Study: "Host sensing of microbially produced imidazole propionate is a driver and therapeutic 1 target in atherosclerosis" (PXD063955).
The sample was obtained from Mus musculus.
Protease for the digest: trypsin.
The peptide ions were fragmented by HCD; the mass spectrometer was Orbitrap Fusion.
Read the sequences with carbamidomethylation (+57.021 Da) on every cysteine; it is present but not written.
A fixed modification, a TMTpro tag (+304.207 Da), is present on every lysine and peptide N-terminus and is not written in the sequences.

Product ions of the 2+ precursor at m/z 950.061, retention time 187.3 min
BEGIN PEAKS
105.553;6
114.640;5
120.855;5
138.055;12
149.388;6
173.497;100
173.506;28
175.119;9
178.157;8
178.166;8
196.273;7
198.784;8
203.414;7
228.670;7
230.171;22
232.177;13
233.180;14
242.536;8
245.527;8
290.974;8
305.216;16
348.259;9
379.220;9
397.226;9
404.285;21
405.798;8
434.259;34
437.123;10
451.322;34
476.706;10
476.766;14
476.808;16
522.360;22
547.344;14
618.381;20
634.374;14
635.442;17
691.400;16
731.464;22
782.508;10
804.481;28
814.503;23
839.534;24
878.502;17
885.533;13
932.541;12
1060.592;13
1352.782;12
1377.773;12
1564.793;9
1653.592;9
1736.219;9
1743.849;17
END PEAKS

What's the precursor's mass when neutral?
1898.107 Da = 2 × (m/z − 1.00728).

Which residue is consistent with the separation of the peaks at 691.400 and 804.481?
The residue mass of leucine or isoleucine (L/I) is 113.084, which matches the gap of 113.081.

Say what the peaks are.
ion	m/z
b1	434.259
y1	451.322
b5	804.481
y5	839.534
y2	522.360
y3	635.442
cleaved tag	305.216
b4	691.400
b3	634.374
b2	547.344
b7	1060.592
y10	1352.782
b6	932.541
b10	1377.773
y4	782.508

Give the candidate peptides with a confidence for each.
ELSGIQQGFLAK [high]

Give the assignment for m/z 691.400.
Identity of m/z 691.400: b4 - the first 4 residues (ELSG), charge 1+.